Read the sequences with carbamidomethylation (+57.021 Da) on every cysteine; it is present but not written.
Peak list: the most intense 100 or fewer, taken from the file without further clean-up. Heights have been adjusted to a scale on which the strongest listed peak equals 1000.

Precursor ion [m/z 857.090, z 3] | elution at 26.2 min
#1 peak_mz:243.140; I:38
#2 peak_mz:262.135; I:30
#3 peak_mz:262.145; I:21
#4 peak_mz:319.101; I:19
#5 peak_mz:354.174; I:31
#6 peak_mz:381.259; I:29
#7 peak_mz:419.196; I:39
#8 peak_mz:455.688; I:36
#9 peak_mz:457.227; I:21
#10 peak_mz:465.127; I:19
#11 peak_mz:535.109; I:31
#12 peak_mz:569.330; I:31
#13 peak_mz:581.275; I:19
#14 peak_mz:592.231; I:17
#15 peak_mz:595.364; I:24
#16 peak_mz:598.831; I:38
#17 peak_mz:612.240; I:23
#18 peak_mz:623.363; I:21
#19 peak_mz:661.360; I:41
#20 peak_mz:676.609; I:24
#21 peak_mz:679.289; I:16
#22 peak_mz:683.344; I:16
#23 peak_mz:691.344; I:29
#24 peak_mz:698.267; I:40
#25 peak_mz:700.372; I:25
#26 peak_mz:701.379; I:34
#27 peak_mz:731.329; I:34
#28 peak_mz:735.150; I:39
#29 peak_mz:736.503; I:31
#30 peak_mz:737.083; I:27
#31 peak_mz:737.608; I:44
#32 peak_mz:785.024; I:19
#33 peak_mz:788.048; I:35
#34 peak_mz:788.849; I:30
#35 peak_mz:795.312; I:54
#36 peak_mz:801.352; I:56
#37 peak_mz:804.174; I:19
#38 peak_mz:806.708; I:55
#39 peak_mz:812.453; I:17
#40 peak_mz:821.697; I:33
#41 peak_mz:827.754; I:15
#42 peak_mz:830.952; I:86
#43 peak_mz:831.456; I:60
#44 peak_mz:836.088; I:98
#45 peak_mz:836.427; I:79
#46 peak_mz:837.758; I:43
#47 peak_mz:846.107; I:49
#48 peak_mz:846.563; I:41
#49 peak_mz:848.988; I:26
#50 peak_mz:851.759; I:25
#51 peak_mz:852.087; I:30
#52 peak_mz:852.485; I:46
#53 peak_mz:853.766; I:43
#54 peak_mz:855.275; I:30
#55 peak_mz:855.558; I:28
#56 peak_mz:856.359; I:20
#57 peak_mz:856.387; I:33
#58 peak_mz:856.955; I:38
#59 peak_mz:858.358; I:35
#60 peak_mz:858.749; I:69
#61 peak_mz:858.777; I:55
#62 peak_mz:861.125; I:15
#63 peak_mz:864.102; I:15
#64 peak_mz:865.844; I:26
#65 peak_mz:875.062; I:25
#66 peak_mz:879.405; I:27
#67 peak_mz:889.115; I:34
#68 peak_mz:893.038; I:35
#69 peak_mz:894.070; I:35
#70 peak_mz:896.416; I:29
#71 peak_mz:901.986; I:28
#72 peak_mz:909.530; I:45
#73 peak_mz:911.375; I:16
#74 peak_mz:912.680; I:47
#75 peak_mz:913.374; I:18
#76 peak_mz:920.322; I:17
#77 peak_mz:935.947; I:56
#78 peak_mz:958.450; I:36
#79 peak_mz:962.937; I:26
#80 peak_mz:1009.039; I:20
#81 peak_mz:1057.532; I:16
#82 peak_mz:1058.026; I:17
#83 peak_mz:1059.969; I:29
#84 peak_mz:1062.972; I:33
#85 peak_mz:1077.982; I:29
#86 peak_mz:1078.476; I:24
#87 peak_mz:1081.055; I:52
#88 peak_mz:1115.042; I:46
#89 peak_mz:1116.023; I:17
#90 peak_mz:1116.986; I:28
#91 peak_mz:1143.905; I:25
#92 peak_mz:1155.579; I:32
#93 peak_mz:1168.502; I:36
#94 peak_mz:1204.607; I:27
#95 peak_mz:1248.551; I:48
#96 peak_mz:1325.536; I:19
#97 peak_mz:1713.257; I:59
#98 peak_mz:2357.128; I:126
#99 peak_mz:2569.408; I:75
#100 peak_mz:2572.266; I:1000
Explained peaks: y2+ +DK 262.135 | y6+ 698.267 | y7+ +P 795.312 | y11+ 1248.551 | y15++ 801.352 | y16++ +R 879.405 | y17++ +L 935.947 | y21+ 2357.128 | b4+ 457.227 | b7+ +NKL 812.453 | b12++ 661.360 | b15++ +PEL 830.952 | b20++ 1081.055 | b13-NH3++ 701.379 | b15++ isotope 831.456
Best hit: VLEDNKLRPAGQPELNPSSDM[Oxidation]DK - 0.99
Mods: oxidation on M21
Molecular formula: C107H177N31O40S
From protein: Trigger factor (tig, B8GX17)
Measured neutral mass: 2568.248 Da
Order not fixed by the main ion series: V1-L2, E3-D4, N5-K6, P9-Q12, P13-L15, S18-D20, D22-K23

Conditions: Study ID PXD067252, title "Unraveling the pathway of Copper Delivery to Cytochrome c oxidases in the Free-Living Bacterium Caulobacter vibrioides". The biological material was derived from Caulobacter vibrioides NA1000. Sample conditions: strain: NA1000; material: whole cells. Digestion of the proteins employed trypsin. Instrument of acquisition: timsTOF Pro.